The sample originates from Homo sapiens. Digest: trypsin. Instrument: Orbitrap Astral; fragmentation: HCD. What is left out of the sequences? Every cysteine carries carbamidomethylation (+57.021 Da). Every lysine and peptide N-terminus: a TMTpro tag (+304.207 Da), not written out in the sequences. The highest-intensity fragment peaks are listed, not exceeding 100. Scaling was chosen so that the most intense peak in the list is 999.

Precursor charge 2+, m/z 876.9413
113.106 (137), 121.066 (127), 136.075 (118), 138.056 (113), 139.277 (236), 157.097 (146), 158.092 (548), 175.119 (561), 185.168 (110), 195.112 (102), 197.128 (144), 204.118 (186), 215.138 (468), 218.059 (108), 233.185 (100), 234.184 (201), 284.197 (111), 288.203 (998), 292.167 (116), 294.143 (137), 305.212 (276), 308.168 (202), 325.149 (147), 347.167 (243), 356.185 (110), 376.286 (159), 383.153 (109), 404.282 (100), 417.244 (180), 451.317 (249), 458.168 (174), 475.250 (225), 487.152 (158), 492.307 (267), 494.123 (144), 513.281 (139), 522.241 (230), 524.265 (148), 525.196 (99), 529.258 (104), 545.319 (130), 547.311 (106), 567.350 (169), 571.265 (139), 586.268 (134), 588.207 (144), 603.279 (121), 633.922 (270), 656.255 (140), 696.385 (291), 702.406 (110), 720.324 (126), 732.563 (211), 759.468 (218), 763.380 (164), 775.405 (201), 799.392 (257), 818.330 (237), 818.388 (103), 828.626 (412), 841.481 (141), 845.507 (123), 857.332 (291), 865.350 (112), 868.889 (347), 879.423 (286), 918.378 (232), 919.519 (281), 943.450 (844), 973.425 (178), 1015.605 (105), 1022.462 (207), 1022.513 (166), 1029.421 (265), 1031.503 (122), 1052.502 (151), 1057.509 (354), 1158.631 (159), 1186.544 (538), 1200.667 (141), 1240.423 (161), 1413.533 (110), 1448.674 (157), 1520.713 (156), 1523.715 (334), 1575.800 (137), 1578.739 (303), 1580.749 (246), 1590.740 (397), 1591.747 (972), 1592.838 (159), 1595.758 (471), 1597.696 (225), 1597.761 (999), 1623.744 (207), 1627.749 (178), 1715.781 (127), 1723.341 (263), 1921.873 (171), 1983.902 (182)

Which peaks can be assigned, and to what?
{"y1": 175.119, "y2": 288.203, "y3": 417.244, "y7": 943.450, "y8": 1057.509, "y8++": 529.258, "y9": 1186.544, "b1": 404.282, "b2": 567.350, "b3": 696.385, "b10": 1578.739, "y1-NH3": 158.092, "b9-NH3": 1448.674, "a1": 376.286, "Y immonium": 136.075, "intact tag": 305.212}

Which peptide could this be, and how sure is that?
VYENYSFEELR
P(correct): 99%
Alternatives: none

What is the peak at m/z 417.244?
mz=417.244; ion=y3; description=the last 3 residues (ELR), charge 1+